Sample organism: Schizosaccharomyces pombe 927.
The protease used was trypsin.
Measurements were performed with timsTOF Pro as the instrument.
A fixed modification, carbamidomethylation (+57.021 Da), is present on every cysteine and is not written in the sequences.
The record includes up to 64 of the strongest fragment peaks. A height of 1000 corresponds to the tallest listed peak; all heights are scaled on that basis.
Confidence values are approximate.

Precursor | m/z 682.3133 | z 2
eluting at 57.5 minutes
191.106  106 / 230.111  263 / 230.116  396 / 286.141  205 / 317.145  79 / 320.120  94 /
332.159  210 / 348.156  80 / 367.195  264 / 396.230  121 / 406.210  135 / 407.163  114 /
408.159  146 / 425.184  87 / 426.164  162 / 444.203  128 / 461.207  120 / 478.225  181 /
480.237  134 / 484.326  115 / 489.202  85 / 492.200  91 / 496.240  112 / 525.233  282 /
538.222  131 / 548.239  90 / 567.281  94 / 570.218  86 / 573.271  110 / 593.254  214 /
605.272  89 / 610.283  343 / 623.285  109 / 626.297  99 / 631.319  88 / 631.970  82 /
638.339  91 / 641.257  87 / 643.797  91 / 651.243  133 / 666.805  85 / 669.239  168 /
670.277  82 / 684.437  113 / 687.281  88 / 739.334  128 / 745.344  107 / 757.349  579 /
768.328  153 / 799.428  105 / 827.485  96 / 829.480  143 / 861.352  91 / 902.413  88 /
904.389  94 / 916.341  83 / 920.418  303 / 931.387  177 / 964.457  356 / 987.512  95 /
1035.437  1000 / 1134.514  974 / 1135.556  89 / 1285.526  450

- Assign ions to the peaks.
  y(3): 367.195
y(4): 496.240
y(5): 610.283
y(6): 757.349
y(7): 920.418
y(8): 1035.437
y(9): 1134.514
b(2): 230.116
b(4): 444.203
y(4)-H2O: 478.225
y(5)-NH3: 593.254
y(6)-H2O: 739.334
y(7)-H2O: 902.413
y(10)-NH3^2: 623.285
int(YFN): 425.184
int(DYF): 426.164
int(VDYF): 525.233

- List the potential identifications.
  {"TQVDYFNEYGK": "99%"}